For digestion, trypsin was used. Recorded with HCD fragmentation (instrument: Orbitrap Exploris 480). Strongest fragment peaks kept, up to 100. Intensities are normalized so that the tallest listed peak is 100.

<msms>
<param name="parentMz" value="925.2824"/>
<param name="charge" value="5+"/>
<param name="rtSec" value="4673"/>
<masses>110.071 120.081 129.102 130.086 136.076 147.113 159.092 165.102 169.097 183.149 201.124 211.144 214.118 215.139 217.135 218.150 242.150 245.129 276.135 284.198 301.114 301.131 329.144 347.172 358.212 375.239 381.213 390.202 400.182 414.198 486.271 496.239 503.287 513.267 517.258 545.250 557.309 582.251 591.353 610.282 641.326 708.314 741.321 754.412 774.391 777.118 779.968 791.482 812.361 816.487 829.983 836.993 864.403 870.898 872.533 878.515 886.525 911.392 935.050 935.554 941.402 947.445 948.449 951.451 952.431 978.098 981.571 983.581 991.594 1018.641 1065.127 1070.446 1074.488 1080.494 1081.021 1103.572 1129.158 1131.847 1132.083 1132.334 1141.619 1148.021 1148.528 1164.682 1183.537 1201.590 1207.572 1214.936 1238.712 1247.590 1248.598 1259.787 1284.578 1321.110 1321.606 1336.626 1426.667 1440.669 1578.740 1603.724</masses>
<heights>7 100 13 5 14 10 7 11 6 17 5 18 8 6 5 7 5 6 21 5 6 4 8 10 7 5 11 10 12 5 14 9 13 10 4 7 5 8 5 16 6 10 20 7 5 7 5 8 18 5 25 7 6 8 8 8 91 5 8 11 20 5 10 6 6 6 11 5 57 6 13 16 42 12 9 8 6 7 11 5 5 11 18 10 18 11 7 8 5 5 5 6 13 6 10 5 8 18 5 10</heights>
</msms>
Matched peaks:
m/z 120.081: F immonium
m/z 886.525: b16²⁺
m/z 991.594: b18²⁺
m/z 1074.488: y18²⁺
m/z 829.983: b15²⁺
m/z 276.135: int FQ
m/z 941.402: y8
m/z 741.321: y6
m/z 1440.669: y13
m/z 1183.537: y10
m/z 211.144: int PL
m/z 1148.528: y19²⁺ M+1
m/z 812.361: y7
m/z 183.149: int PL-CO
m/z 610.282: y5
m/z 1070.446: y9
m/z 136.076: Y immonium
m/z 486.271: int PIFQ
m/z 1284.578: y11
m/z 129.102: y1-H2O
m/z 1065.127: b19²⁺
m/z 400.182: b4
m/z 981.571: b9
m/z 381.213: y3
m/z 1148.021: y19²⁺
m/z 935.554: b17²⁺ M+1
m/z 347.172: int FQA
m/z 147.113: y1
m/z 1321.606: y22²⁺ M+1
m/z 513.267: b5
m/z 1164.682: b21²⁺
m/z 1603.724: y14
m/z 708.314: int PFYHY
m/z 496.239: y4
m/z 214.118: b2
m/z 870.898: y15²⁺
m/z 329.144: b3
m/z 935.050: b17²⁺
m/z 754.412: b7
m/z 110.071: H immonium
m/z 358.212: int PIF
m/z 218.150: y2
m/z 545.250: int PFYH
m/z 245.129: int FP
m/z 301.114: int NDA
m/z 1129.158: b20²⁺
m/z 952.431: y16²⁺
m/z 641.326: b6
m/z 215.139: int TL
m/z 1321.110: y22²⁺
m/z 414.198: int NDAI
m/z 591.353: b16³⁺
m/z 130.086: y1-NH3
m/z 242.150: int IQ
m/z 217.135: int FP-CO
m/z 201.124: y2-NH3
m/z 557.309: int PIFQA
m/z 301.131: int YH
Best candidate: VNDAIQLKVPDRVPLIPIFQAFPFYHYGVTLEEAMNDYAK [0.99]
Mods: none | Chemical formula: C217H325N51O59S | Error: +0.8 ppm | Matched intensity: 75% | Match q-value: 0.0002 | Observed mass: 4621.376 Da